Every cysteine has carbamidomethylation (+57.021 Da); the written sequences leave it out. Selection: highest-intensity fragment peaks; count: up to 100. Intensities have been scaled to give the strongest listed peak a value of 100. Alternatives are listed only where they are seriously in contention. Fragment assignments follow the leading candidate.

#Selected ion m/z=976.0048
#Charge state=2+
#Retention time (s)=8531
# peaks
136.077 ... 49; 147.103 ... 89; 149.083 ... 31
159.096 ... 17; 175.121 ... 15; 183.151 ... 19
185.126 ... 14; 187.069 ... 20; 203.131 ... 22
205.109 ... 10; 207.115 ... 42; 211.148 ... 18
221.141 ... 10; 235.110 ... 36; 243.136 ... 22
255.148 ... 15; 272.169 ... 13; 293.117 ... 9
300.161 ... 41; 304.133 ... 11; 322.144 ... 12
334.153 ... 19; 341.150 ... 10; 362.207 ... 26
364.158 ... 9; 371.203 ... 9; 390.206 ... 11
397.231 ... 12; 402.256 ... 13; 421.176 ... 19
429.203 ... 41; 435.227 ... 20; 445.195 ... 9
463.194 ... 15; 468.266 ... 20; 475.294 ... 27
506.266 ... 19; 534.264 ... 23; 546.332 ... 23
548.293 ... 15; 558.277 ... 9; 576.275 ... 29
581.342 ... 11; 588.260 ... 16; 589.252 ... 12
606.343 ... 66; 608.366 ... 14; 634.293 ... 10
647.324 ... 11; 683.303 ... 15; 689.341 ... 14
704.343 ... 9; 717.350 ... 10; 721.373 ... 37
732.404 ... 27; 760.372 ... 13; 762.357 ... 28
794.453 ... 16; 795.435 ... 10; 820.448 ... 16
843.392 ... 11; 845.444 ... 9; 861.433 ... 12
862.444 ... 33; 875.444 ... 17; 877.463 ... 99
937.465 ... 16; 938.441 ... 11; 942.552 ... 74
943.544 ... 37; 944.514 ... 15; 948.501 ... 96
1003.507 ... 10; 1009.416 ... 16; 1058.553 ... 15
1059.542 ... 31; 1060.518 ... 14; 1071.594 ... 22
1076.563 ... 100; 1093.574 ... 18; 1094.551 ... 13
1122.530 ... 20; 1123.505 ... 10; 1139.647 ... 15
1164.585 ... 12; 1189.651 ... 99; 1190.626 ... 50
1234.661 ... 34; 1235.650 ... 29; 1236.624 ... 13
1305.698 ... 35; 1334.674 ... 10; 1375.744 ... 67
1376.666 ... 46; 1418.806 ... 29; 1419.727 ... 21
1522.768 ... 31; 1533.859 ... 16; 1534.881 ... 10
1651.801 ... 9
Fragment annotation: {"y1": 175.121, "y3": 402.256, "y5": 606.343, "y6": 721.373, "y7": 820.448, "y8": 877.463, "y9": 948.501, "y10": 1076.563, "y11": 1189.651, "y12": 1375.744, "b3": 300.161, "b4": 429.203, "b5": 576.275, "b6": 762.357, "b7": 875.444, "b8": 1003.507, "y6-NH3": 704.343, "y10-H2O": 1058.553, "y10-NH3": 1059.542, "int LEF": 390.206, "immonium W": 159.096}
ID: DALEFWLQAGVDGFQVR (very high)
Mods: none | Chemical formula: C90H131N23O26 | Theoretical neutral mass: 1949.9636 Da | Mass error: +16.1 ppm | Explained intensity: 35% | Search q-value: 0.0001 | From protein: Amino acid transporter heavy chain SLC3A2 (SLC3A2, P08195) | Protein's organism: Homo sapiens

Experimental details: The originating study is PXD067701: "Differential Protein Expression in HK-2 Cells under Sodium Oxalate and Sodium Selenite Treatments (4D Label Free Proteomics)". Sample: Homo sapiens. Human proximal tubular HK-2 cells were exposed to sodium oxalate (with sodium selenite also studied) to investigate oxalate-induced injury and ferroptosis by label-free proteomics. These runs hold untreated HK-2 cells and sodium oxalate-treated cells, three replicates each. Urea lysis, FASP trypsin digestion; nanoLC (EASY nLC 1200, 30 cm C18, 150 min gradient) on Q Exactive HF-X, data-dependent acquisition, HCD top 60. Sample details: strain: HK-2; material: cells; treatment: sodium oxalate. The protease used was trypsin. Spectra were acquired by HCD fragmentation.